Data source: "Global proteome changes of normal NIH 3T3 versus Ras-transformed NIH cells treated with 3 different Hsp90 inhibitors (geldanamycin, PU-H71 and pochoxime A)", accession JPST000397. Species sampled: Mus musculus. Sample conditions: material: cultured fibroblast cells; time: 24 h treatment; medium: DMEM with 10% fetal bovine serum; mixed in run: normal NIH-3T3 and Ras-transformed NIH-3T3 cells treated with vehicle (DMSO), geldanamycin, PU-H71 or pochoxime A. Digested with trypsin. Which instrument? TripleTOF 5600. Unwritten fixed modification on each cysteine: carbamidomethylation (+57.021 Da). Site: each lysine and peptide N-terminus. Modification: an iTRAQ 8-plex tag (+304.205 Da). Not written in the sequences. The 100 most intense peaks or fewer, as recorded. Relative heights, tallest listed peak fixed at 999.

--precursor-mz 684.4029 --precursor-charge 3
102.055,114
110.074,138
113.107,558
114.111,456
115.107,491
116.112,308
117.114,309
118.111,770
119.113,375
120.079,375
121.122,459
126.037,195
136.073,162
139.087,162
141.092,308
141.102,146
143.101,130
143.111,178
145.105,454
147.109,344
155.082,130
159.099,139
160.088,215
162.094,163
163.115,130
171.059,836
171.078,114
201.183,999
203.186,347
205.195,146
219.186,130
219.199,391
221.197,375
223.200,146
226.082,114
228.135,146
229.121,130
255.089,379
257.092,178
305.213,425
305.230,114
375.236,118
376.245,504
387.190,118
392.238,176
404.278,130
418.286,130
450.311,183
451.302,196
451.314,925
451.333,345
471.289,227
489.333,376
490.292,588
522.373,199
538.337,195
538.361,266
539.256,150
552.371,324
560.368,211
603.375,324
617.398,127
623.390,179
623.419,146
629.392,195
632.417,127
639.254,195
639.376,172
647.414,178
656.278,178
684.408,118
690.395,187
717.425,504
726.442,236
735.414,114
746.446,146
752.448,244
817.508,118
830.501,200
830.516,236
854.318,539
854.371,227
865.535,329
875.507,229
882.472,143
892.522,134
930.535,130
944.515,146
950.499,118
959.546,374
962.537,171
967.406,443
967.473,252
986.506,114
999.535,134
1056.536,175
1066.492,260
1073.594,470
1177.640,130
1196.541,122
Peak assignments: imm. E 102.06, tag reporter 113.11, tag reporter 114.11, tag reporter 115.11, tag reporter 116.11, tag reporter 117.11, tag reporter 118.11, tag reporter 119.11, tag reporter 121.12, cleaved tag 305.21, b1 376.25, y1 451.31, b2 490.29, y2 552.37, b3 603.38, p 3+ 684.41, b4 717.43, y4-NH3 735.41, y4 752.45, b5 830.50, y5 865.54, b6 959.55, b7 1073.59
Call: ANLNLENLLEATK (0.99)
Modified residues: only the fixed ones
Chemical formula: C76[13C]14H155N23[15N]2O28
Precursor mass error: -0.7 ppm
Cleavages seen: 11 of 12
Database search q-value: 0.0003
Source protein: Kinesin-like protein KIF15 (Kif15, Q6P9L6)
Neutral mass: 2050.187 Da